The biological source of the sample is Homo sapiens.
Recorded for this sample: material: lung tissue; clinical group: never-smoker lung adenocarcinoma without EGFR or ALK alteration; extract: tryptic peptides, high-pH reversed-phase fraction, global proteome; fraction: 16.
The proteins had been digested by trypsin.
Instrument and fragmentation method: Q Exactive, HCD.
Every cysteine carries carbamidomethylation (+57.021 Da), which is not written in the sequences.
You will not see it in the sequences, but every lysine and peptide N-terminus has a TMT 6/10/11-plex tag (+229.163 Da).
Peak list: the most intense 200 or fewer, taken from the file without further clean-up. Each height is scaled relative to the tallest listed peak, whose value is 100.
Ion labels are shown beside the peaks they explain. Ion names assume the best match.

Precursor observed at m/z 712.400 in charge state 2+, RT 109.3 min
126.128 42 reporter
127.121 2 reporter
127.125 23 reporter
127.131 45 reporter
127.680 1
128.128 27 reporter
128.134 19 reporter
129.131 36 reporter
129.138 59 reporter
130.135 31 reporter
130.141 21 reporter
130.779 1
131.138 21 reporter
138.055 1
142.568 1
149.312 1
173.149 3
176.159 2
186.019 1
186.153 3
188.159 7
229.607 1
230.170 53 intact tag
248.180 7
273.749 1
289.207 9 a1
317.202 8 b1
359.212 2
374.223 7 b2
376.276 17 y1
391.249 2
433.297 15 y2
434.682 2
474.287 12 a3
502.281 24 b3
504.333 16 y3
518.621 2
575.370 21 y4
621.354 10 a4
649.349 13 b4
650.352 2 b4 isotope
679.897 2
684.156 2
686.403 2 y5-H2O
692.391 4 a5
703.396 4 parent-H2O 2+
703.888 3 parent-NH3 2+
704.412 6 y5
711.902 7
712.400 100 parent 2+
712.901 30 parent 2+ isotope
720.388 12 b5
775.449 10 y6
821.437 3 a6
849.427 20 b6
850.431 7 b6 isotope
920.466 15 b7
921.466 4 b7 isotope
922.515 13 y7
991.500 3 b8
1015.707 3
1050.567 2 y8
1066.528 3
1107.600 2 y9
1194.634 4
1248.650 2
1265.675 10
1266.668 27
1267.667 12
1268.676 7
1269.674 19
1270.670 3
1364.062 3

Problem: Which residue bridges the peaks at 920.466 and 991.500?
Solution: Measured gap 71.034 versus residue mass 71.037: a match to alanine (A).

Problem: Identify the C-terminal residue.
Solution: K, lysine.

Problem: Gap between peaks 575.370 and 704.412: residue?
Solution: The interval measures 129.042 and matches glutamate (E), residue mass 129.043.

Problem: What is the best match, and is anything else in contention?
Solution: SGQFAEAAGK (confidence 99%)

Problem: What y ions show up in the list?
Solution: y1, y2, y3, y4, y5, y6, y7, y8 and y9.